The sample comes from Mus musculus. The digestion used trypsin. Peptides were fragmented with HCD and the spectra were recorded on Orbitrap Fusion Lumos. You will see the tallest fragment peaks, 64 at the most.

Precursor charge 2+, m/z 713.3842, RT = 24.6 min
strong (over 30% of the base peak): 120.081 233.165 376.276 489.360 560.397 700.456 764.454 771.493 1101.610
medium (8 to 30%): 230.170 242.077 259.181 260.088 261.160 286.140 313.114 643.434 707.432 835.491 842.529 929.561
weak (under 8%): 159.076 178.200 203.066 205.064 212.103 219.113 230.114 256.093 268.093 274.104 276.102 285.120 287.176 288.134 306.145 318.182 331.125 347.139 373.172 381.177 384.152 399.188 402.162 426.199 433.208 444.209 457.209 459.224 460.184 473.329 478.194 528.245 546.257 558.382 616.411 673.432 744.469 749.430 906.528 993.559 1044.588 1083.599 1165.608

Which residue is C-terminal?
Lysine, i.e. K.

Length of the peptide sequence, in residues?
12 residues in total.

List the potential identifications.
FLGDSAAGM[Oxidation]AIK[TMT6plex]
Confidence: firm
Other candidates: -

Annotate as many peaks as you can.
120.081: F immonium | 159.076: int SA | 203.066: int DS | 205.064: int GM[Oxidation] | 212.103: int SAA-H2O | 230.114: int SAA | 230.170: cleaved tag | 233.165: a2+ | 242.077: int GDS-H2O | 256.093: int DSA-H2O | 260.088: int GDS | 261.160: b2+ | 274.104: int DSA | 276.102: int AGM[Oxidation] | 286.140: int LGD | 318.182: b3+ | 331.125: int GDSA | 347.139: int AAGM[Oxidation] | 373.172: int LGDS | 376.276: y1+ | 433.208: b4+ | 489.360: y2+ | 560.397: y3+ | 643.434: y4-CH4SO+ | 700.456: y5-CH4SO+ | 707.432: y4+ | 764.454: y5+ | 771.493: y6-CH4SO+ | 835.491: y6+ | 842.529: y7-CH4SO+ | 906.528: y7+ | 929.561: y8-CH4SO+ | 993.559: y8+ | 1044.588: y9-CH4SO+ | 1101.610: y10-CH4SO+ | 1165.608: y10+